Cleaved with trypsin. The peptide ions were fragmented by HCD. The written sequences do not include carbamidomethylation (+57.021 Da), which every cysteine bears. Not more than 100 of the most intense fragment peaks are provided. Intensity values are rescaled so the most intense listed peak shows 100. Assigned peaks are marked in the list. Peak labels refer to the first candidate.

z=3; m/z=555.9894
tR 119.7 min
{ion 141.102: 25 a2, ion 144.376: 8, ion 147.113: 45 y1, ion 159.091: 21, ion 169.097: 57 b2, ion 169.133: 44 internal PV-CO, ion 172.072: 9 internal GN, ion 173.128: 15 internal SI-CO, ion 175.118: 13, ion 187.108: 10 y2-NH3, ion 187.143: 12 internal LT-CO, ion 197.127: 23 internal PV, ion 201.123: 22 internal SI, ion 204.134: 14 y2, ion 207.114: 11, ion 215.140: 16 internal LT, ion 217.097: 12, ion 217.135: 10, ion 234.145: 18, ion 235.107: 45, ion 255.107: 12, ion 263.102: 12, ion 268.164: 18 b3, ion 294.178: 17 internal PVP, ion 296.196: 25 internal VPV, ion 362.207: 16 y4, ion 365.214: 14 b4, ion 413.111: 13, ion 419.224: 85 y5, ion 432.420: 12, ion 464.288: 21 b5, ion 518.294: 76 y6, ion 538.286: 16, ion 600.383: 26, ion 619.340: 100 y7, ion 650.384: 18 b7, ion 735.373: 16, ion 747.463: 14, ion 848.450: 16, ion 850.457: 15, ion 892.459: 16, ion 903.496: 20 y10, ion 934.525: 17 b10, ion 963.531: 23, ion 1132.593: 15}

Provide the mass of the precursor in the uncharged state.
1664.946 Da, where the mass equals 3 times (m/z − 1.00728).

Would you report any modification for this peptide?
Nope.

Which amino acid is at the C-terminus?
Lysine (K).

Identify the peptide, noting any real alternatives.
APVPVVSIGNLTVGGTGK 0.99

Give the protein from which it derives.
Tetraacyldisaccharide 4'-kinase (lpxK, Q6MMX4, Bdellovibrio bacteriovorus), residues 33 to 50.

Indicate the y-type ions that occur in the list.
y1, y2, y4, y5, y6, y7 and y10.

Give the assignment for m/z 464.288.
Ion b5 is the peak at m/z 464.288: the first 5 residues (APVPV), charge 1+.